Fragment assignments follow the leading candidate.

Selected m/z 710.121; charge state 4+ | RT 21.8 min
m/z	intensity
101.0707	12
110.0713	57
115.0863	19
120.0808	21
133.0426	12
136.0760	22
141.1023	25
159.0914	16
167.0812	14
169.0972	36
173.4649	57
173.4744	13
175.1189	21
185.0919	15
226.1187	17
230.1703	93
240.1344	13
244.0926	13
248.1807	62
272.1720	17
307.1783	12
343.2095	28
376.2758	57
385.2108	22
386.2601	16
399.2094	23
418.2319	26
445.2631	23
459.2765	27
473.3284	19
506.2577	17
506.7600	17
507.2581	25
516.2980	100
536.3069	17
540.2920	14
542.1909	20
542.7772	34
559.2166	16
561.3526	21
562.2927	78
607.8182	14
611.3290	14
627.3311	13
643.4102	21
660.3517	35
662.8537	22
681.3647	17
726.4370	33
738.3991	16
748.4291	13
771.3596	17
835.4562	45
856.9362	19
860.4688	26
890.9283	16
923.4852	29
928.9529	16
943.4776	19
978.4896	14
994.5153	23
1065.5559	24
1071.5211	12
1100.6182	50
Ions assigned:
ion	m/z
Imm-Q	101.0707
Imm-H	110.0713
intact tag	230.1703
int AAP	240.1344
y1	376.2758
b3	445.2631
b4	516.2980
y3	561.3526
y4-NH3	643.4102
y10++	662.8537
b6	726.4370
y14++	856.9362
y8	1100.6182
Peptide: (tmt)-GSAAPLQDGVTGTESHPEDVVGQK(tmt) 90%
Mods: a TMT 6/10/11-plex tag on the N-terminus and a TMT 6/10/11-plex tag on K24
Formula: C115[13C]8H199N31[15N]2O43
Monoisotopic mass: 2836.4609 Da
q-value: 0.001
Protein's organism: Chaetomium thermophilum

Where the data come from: In terms of species, the sample is from Thermochaetoides thermophila. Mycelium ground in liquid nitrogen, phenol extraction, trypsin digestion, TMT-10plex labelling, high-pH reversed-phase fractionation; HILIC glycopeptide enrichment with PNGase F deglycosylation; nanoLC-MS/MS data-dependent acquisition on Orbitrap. Experimental condition: strain: CGMCC 3.17990; material: mycelium; medium: CCM medium; time: 3 days growth; temperature: 30, 50 and 55 °C mixed in one TMT set; fraction: 2. Peptides were generated by digestion with trypsin. Recorded with HCD fragmentation (instrument: Q Exactive Plus).